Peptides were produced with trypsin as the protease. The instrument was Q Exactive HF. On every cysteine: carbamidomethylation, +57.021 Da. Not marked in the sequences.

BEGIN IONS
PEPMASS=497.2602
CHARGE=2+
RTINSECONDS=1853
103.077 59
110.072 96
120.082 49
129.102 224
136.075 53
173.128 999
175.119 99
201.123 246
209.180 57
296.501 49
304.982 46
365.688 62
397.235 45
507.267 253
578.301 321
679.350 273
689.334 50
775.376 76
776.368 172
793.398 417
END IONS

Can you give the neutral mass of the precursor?
A neutral mass of 992.506 Da follows from (m/z − 1.00728) × 2.

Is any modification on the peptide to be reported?
No reportable modification.

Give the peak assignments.
175.12 is y1 | 507.27 is y4 | 578.30 is y5 | 679.35 is y6 | 793.40 is y7 | 201.12 is b2 | 775.38 is y7-H2O | 776.37 is y7-NH3 | 173.13 is a2 | 120.08 is immonium F

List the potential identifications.
SLNTAGQFR
Estimated confidence: 99%

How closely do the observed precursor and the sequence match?
Since the calculated m/z is 497.2592, the error works out to +1.9 ppm.

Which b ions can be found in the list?
b2.

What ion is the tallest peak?
Peak m/z 173.128 -> a2: the first 2 residues (SL), charge 1+, minus CO.